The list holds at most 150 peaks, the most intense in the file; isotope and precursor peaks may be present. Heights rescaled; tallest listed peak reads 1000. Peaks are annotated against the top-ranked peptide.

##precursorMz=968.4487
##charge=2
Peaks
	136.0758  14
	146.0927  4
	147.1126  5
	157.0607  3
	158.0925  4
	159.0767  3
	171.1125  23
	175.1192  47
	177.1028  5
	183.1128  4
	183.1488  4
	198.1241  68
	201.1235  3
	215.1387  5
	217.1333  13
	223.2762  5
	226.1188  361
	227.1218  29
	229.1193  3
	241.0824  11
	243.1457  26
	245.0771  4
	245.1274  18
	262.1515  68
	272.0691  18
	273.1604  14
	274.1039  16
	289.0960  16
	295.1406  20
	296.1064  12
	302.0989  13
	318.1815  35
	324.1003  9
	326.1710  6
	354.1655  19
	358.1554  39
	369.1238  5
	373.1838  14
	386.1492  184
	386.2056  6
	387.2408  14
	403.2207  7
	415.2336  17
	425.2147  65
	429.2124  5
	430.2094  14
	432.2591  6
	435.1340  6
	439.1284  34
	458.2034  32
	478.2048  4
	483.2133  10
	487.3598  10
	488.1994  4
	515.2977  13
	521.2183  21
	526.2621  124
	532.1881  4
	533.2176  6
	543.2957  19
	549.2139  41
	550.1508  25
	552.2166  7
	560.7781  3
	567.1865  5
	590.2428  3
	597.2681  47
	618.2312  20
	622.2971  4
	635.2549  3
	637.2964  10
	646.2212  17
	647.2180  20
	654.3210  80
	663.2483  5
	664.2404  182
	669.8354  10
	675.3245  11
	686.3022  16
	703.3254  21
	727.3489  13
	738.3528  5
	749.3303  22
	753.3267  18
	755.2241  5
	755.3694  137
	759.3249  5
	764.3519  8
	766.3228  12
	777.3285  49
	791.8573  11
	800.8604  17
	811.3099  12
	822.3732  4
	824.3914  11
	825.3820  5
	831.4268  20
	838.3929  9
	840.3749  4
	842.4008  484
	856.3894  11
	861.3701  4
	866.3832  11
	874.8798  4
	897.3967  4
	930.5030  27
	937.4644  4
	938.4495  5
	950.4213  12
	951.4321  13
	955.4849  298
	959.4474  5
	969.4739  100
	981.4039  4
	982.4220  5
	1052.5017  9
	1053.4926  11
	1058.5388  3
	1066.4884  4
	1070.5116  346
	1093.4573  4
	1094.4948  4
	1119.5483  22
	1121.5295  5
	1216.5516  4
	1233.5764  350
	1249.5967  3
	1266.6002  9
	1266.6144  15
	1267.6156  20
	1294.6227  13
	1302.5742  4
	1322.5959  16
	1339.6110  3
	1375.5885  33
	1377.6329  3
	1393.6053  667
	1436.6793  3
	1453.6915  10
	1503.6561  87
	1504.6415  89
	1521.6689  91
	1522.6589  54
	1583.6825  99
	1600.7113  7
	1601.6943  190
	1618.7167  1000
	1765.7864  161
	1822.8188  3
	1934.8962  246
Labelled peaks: {"136.0758": "Y immonium", "158.0925": "y1-NH3", "171.1125": "b2", "175.1192": "y1", "183.1128": "IS-H2O internal", "198.1241": "PQ-CO internal", "201.1235": "IS internal", "226.1188": "PQ internal", "227.1218": "PQ internal M+1", "229.1193": "DI internal", "245.1274": "y2-NH3", "262.1515": "y2", "289.0960": "QC(+57.02) internal", "296.1064": "C(+57.02)Y-CO internal", "318.1815": "b3", "324.1003": "C(+57.02)Y internal", "386.1492": "PQC(+57.02) internal", "387.2408": "a4", "415.2336": "b4", "425.2147": "y3", "430.2094": "GFPQ internal", "439.1284": "C(+57.02)YD internal", "515.2977": "a5", "526.2621": "y4", "533.2176": "FPQC(+57.02) internal", "543.2957": "b5", "549.2139": "PQC(+57.02)Y internal", "552.2166": "C(+57.02)YDI internal", "567.1865": "QC(+57.02)YD internal", "637.2964": "y5-NH3", "654.3210": "y5", "664.2404": "PQC(+57.02)YD internal", "675.3245": "a6", "686.3022": "b6-NH3", "703.3254": "b6", "755.3694": "y6", "777.3285": "PQC(+57.02)YDI internal", "800.8604": "y13-H2O^2+", "824.3914": "y7-H2O", "825.3820": "y7-NH3", "838.3929": "a7", "842.4008": "y7", "866.3832": "b7", "874.8798": "y14-NH3^2+", "938.4495": "y8-NH3", "955.4849": "y8", "959.4474": "parent-H2O^2+", "1052.5017": "y9-H2O", "1053.4926": "y9-NH3", "1070.5116": "y9", "1094.4948": "b9", "1216.5516": "y10-NH3", "1233.5764": "y10", "1375.5885": "y11-H2O", "1393.6053": "y11", "1503.6561": "y12-H2O", "1504.6415": "y12-NH3", "1521.6689": "y12", "1600.7113": "y13-H2O", "1601.6943": "y13-NH3", "1618.7167": "y13", "1765.7864": "y14", "1822.8188": "y15"}
Proposed sequence: LGFPQC(+57.02)YDISTQTYSR
How sure: 99%
Molecular formula: C85H126N22O28S | Theoretical neutral mass: 1934.8833 Da | Precursor error: -0.2 ppm | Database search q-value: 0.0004

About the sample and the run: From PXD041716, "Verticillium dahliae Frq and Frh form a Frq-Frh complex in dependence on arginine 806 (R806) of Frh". Derived from Verticillium dahliae JR2. Experimental condition: strain: JR2; material: mycelium; medium: simulated xylem medium; time: 2 days; extract: GFP pull-down eluate. Proteins were proteolysed with trypsin. Source instrument: Q Exactive HF. Note that fragments of known charge are reported as if singly charged.